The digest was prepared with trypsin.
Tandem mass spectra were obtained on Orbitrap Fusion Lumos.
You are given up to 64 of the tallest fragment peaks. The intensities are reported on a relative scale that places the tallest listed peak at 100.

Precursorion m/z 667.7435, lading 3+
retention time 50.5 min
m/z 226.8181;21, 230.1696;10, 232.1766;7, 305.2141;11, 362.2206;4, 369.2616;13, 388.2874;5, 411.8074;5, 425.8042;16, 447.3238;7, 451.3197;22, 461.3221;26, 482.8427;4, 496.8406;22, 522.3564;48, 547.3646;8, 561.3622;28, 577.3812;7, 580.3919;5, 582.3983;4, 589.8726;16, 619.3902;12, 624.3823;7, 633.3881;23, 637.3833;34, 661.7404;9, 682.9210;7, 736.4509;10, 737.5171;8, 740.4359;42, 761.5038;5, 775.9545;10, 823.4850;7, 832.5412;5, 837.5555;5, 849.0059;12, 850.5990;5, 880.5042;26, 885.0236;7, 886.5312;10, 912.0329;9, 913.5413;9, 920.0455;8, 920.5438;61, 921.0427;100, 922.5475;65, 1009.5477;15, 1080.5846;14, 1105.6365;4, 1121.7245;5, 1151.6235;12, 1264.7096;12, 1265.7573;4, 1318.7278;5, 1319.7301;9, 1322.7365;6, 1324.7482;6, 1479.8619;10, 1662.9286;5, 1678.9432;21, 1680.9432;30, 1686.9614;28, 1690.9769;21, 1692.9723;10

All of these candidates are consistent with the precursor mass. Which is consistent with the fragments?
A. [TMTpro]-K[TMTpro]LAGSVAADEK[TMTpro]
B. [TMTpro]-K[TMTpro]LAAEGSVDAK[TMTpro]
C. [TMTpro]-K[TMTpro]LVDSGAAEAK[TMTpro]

B, i.e. [TMTpro]-K[TMTpro]LAAEGSVDAK[TMTpro]. Matches among the b and y ions: 10 for A, 24 for B and 11 for C.

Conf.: almost certain, 99%
Matched peaks:
- 305.2141: tag ion
- 369.2616: b1²⁺
- 425.8042: b2²⁺
- 451.3197: y1
- 461.3221: b3²⁺
- 496.8406: b4²⁺
- 522.3564: y2
- 561.3622: b5²⁺
- 589.8726: b6²⁺
- 624.3823: b7-H2O²⁺
- 633.3881: b7²⁺
- 637.3833: y3
- 661.7404: prec-H2O³⁺
- 682.9210: b8²⁺
- 736.4509: y4
- 737.5171: b1
- 740.4359: b9²⁺
- 775.9545: b10²⁺
- 823.4850: y5
- 850.5990: b2
- 880.5042: y6
- 1009.5477: y7
- 1080.5846: y8
- 1121.7245: b5
- 1151.6235: y9
- 1264.7096: y10
- 1479.8619: b9